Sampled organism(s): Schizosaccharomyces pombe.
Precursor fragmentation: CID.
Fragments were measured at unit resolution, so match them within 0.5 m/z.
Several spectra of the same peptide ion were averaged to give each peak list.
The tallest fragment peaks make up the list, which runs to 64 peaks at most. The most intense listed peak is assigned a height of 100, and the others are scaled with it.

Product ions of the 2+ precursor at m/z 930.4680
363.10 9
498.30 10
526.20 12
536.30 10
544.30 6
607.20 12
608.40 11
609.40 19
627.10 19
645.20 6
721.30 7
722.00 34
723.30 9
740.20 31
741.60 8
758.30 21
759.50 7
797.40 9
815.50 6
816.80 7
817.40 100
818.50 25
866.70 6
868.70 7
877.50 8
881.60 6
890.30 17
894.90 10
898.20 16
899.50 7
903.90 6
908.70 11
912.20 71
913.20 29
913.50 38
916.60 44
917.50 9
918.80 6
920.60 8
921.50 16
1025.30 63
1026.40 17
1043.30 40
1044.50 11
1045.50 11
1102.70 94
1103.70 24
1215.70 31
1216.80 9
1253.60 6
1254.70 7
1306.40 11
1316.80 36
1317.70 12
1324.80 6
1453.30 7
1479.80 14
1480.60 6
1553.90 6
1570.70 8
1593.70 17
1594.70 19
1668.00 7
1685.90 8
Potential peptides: {"EHNYTIGEVPIAFVDR": 0.99}
Elemental formula: C84H126N22O26; Explained intensity: 60%; Bonds covered: 12 of 15; Organism: Schizosaccharomyces pombe
Identified fragments: 363.10: b3-H2O | 526.20: b4-H2O | 536.30: y4 | 544.30: b4 | 607.20: y5 | 627.10: b5-H2O | 645.20: b5 | 740.20: b6-H2O or y13++ | 758.30: b6 | 797.40: b7-H2O or y14++ | 815.50: b7 | 817.40: y7 | 818.50: y7 isotope | 899.50: y8-NH3 | 916.60: y8 | 917.50: y8 isotope | 921.50: precursor-H2O++ | 1043.30: b9 | 1044.50: b9 isotope | 1045.50: y9 | 1102.70: y10 | 1103.70: y10 isotope | 1215.70: y11 | 1216.80: y11 isotope | 1253.60: b11 | 1316.80: y12 | 1317.70: y12 isotope | 1324.80: b12 | 1479.80: y13 | 1553.90: b14-NH3 | 1570.70: b14 | 1593.70: y14 | 1594.70: y14 isotope | 1685.90: b15